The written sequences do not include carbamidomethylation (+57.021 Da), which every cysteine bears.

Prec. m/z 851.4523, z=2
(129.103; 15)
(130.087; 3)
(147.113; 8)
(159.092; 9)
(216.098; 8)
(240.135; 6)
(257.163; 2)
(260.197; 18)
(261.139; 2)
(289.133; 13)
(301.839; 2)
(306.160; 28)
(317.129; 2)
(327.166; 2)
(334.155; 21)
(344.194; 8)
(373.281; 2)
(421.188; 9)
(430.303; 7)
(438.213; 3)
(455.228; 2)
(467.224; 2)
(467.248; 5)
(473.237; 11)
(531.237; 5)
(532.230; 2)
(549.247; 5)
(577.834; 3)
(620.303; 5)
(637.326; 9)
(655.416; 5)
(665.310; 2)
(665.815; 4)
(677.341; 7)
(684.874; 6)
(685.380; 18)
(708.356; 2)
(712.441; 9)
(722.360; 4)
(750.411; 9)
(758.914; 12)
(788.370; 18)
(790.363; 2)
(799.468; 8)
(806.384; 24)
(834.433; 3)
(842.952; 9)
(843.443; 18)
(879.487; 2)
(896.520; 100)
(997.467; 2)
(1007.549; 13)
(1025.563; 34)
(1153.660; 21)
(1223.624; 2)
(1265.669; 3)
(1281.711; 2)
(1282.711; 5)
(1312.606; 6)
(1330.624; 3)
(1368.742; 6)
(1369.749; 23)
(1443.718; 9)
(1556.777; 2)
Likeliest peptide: WFSQKEPSGPQGIIK - 99%
Formula: C79H120N20O22
Monoisotopic mass: 1700.8886 Da
Bonds covered: 12 of 14
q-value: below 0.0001
Source protein: IMP-specific 5'-nucleotidase 1 (SMACR_05391, A0A8S8ZNF0)
Position in protein: 367-381
Residues the ladder does not order: W1-F2, P10-Q11
Fragment ions:
147.113 → y1
260.197 → y2
373.281 → y3
430.303 → y4
655.416 → y6
712.441 → y7
799.468 → y8
896.520 → y9
1025.563 → y10
1153.660 → y11
1281.711 → y12
1368.742 → y13
684.874 → y13++
334.155 → b2
421.188 → b3
549.247 → b4
677.341 → b5
806.384 → b6
665.310 → b12++
129.103 → y1-H2O
130.087 → y1-NH3
879.487 → y9-NH3
1007.549 → y10-H2O
531.237 → b4-H2O
788.370 → b6-H2O
1312.606 → b12-NH3
306.160 → a2
216.098 → internal SQ
257.163 → internal QK
344.194 → internal SQK
467.224 → internal PSGPQ
473.237 → internal SQKE
159.092 → imm W

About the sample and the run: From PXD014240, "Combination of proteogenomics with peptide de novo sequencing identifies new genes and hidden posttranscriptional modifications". The sample was prepared from Sordaria macrospora. Conditions of this sample: strain: R19027 (wild type); genotype: wild type; genome: PRJNA391581; material: mycelium; time: 7 days; medium: BMM liquid medium; method: trypsin digestion, pH 8. Digestion of the proteins employed trypsin.